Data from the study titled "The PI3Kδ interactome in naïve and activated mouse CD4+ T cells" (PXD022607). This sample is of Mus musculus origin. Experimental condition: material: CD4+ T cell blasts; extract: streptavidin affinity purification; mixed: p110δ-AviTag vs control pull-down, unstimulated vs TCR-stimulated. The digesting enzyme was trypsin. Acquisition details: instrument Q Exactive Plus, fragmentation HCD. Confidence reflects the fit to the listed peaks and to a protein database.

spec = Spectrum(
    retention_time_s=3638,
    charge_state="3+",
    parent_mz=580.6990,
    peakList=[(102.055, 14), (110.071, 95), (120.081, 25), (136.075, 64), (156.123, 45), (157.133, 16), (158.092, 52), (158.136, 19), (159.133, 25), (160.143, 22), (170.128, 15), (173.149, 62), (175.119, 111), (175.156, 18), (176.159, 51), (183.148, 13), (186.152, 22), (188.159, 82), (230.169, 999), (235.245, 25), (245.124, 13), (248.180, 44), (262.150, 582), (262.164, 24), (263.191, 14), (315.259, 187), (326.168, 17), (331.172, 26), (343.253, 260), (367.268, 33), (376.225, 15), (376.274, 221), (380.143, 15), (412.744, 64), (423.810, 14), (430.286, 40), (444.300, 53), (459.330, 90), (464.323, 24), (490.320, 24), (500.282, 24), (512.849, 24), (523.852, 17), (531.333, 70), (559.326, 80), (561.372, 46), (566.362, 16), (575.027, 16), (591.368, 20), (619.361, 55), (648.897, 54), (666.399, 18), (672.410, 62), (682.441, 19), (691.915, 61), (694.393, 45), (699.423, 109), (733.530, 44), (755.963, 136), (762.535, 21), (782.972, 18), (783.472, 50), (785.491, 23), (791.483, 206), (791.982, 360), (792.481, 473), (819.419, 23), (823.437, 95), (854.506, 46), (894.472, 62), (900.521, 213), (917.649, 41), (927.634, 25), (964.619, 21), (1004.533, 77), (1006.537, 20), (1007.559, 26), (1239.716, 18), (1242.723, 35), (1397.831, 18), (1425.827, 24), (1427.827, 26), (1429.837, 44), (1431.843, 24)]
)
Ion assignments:
376.274  y1 +K(tmt)
733.530  y2 +K(tmt)
367.268  y2^2
423.810  y3^2 +L
917.649  y4 +A
459.330  y4^2
523.852  y5^2 +E
648.897  y7^2 +SY
1397.831  y8 +T
699.423  y8^2
343.253  b1 +(tmt)-L
444.300  b2 +T
531.333  b3 +S
694.393  b4 +Y
823.437  b5 +E
894.472  b6 +A
1007.559  b7 +L
315.259  a1
666.399  a4
575.027  p-17^3
380.143  internal SYE
102.055  imm(E)
136.075  imm(Y)
230.169  cleaved tag
Peptide call: (tmt)-LTSYEALK(tmt)K(tmt) (confidence 0.99)
Mods: a TMT 6/10/11-plex tag on the N-terminus, a TMT 6/10/11-plex tag on K8 and a TMT 6/10/11-plex tag on K9; Chemical formula: C72[13C]12H141N14[15N]3O21; Precursor mass error: -2.9 ppm; Intensity explained: 40%; Bonds covered: 8 of 8; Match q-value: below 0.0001; Neutral mass: 1739.075 Da